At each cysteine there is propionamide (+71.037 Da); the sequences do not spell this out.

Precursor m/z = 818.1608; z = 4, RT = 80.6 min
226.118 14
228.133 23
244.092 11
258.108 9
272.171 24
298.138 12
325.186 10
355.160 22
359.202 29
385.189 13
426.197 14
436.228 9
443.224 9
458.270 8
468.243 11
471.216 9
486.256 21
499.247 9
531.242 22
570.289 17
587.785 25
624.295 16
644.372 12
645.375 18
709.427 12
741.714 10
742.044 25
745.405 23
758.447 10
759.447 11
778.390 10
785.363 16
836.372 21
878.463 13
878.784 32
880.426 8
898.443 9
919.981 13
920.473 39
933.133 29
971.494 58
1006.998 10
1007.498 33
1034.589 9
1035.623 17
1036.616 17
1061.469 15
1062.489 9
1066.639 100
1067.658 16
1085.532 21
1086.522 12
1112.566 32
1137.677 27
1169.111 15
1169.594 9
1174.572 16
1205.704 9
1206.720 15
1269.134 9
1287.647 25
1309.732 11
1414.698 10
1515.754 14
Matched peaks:
971.494 → y8
359.202 → y3
587.785 → b10(2+)
1287.647 → b11
272.171 → y2
745.405 → y6
531.242 → b9(2+)
355.160 → PEQ internal
836.372 → b7
1085.532 → y9
486.256 → y8(2+)
1174.572 → b10
624.295 → b5
1061.469 → b9
1169.111 → y20(2+)
1515.754 → y13
468.243 → IPEQ internal
1414.698 → y12
325.186 → LNP internal
458.270 → y4
Matches:
* MQHLNPDPQLIPEQITTDINPECLVSPR	99%
Molecular formula: C141H229N39O46S2
Monoisotopic mass: 3268.6220 Da
Error: -2.4 ppm
Backbone bonds with an ion: 14 of 27
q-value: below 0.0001
Stretches of unproven order: M1-N5, P6-D7, P12-I15, T17-I19, P21-E22, C23-L24, P27-R28

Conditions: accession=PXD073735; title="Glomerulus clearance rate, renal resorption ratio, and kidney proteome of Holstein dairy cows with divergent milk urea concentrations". The biological source of the sample is Bos taurus. Sample conditions: strain: German Holstein; material: kidney cortex and medulla; medium: total mixed ration, 15% crude protein. The protease here was trypsin. The mass spectrometer used for acquisition was Q Exactive HF.